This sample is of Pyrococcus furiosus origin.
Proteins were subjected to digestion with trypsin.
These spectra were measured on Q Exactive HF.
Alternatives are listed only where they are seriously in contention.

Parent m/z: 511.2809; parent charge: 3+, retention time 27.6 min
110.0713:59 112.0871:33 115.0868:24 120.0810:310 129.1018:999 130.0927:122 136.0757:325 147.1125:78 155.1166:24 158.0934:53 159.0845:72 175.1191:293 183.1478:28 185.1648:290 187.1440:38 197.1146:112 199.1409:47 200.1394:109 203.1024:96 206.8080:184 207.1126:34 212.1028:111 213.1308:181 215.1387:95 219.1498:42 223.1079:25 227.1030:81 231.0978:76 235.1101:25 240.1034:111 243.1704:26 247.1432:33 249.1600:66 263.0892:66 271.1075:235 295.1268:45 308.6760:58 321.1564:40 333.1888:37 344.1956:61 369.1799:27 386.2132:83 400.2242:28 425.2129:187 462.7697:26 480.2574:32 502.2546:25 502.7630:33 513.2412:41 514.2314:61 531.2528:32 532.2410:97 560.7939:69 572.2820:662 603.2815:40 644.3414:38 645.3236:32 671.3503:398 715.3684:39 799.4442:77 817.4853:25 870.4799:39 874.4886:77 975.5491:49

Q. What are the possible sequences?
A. QEKYIAKVFSYR
Estimated probability: 99%

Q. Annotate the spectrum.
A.
112.0871,Imm-R-NH3
120.0810,Imm-F
136.0757,Imm-Y
158.0934,y1-NH3
175.1191,y1
321.1564,y2-NH3
369.1799,b3-NH3
400.2242,y6++
425.2129,y3
531.2528,b4-H2O
532.2410,b4-NH3
572.2820,y4
644.3414,b5-H2O
645.3236,b5-NH3
671.3503,y5
715.3684,b6-H2O
799.4442,y6
870.4799,y7

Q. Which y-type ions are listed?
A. y1, y3, y4, y5, y6 and y7.

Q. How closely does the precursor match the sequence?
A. Theoretical m/z 511.2804; mass error +0.9 ppm.

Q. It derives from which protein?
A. DNA-directed RNA polymerase subunit beta (PF1564, Q8U0M3), residues 184 to 195.